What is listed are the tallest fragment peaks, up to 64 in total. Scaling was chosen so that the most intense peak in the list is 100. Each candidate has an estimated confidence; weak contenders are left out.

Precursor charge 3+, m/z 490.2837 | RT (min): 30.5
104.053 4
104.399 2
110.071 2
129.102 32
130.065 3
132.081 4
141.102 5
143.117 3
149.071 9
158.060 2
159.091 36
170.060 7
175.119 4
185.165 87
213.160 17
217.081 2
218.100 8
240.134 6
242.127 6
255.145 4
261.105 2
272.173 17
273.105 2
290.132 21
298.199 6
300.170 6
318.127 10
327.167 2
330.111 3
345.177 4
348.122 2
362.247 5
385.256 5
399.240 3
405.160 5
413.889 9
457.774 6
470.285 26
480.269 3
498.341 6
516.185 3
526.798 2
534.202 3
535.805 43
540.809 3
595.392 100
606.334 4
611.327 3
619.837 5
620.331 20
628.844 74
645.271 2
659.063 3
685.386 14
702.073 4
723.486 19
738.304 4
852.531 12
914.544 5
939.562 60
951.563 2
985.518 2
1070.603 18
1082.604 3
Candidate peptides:
#1 VIWMSEKPLLPR [firm]
Modifications: none; Calculated mass: 1467.8272 Da; Bonds covered: 11 of 11; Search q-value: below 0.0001; Source protein: Sulfate adenylyltransferase subunit 1 (cysN, B2URN7); Measured neutral mass: 1467.829 Da; Order taken from the database: none
Interpreted peaks:
mz,ion
104.053,imm(M)
159.091,imm(W)
175.119,y1
185.165,a2
213.160,b2
217.081,int(SE)
255.145,y2-17
272.173,y2
290.132,int(WM-28)
298.199,y5(2+)
300.170,int(IW)
318.127,int(WM)
327.167,int(SEK-18)
330.111,int(MSE-18)
345.177,int(SEK)
348.122,int(MSE)
362.247,y6(2+)
385.256,y3
399.240,b3
405.160,int(WMS)
470.285,y8(2+)
498.341,y4
526.798,y9-18(2+)
534.202,int(WMSE)
535.805,y9(2+)
595.392,y5
619.837,y10-18(2+)
620.331,y10-17(2+)
628.844,y10(2+)
685.386,y11(2+)
723.486,y6
852.531,y7
939.562,y8
1070.603,y9

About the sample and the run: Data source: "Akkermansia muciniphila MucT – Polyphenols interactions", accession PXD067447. Organism(s): Akkermansia muciniphila ATCC BAA-835. Sample details: strain: MucT (ATCC BAA-835); material: cells; medium: basal medium; treatment: vehicle control; time: 21 h. For digestion, trypsin was used. The instrument was Orbitrap Exploris 480, and the fragmentation method was HCD.